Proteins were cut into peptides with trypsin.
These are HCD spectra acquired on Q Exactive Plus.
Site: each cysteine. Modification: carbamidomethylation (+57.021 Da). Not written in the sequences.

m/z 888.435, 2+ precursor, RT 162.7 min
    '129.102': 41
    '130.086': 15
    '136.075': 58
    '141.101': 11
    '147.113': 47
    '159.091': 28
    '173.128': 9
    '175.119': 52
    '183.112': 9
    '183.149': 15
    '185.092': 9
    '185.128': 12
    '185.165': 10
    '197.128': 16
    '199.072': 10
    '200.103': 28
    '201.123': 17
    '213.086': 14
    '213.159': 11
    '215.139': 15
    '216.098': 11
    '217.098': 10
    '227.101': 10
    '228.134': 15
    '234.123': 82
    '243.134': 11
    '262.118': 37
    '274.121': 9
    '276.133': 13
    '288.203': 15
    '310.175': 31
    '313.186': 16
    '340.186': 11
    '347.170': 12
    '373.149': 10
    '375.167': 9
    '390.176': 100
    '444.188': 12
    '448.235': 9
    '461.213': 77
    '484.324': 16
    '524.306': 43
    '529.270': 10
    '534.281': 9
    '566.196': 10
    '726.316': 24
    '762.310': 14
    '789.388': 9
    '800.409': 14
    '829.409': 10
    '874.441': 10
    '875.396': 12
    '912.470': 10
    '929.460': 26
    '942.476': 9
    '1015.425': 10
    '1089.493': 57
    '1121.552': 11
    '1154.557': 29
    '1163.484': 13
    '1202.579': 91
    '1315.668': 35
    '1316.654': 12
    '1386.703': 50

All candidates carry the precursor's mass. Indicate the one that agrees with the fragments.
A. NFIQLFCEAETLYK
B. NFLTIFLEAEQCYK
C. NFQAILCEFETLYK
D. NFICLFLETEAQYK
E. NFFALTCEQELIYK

Best fit: C

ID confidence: 0.99
Matched peaks: y1+ 147.113; y2+ 310.175; y4+ 524.306; y6+ 800.409; y7+ 929.460; y8+ 1089.493; y9+ 1202.579; y10+ 1315.668; y11+ 1386.703; b2+ 262.118; b3+ 390.176; b4+ 461.213; y1-H2O+ 129.102; y1-NH3+ 130.086; b3-NH3+ 373.149; b4-NH3+ 444.188; b7-H2O+ 829.409; a2+ 234.123; internal AI 185.128; internal TL-H2O 197.128; internal QA 200.103; internal TL 215.139; internal LC 274.121; internal FQ 276.133; internal QAI 313.186; internal FQA 347.170; Imm-Y 136.075